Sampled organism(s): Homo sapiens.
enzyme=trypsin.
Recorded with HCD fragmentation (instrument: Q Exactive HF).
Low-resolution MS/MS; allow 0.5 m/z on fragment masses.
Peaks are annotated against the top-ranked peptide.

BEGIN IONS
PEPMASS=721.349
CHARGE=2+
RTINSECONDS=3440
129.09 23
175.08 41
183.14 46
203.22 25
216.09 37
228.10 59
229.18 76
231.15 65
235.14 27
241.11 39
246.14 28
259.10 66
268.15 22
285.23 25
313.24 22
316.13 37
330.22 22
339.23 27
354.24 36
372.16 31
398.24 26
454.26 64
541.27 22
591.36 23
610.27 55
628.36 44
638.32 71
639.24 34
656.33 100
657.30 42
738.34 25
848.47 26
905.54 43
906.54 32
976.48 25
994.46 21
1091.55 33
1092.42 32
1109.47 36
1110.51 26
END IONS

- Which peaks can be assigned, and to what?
  228.10 y2-H2O
231.15 a2
241.11 b2-H2O
246.14 y2
259.10 b2
354.24 b3-H2O
372.16 b3
638.32 b5-H2O
639.24 b5-H2O isotope
656.33 b5
657.30 b5 isotope
848.47 b7-H2O
976.48 b9-H2O
994.46 b9
1091.55 b10-H2O
1109.47 b10
1110.51 b10 isotope

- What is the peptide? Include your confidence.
  EELFHPLGADSQV
ID confidence: almost certain

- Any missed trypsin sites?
  Missed cleavages: none.

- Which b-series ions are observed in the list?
  b2, b3, b5, b9 and b10.

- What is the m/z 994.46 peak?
  Identity of m/z 994.46: b9 - the first 9 residues (EELFHPLGA), charge 1+.

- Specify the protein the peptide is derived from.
  Solute carrier family 2, facilitated glucose transporter member 1 (SLC2A1, P11166), residues 480 to 492.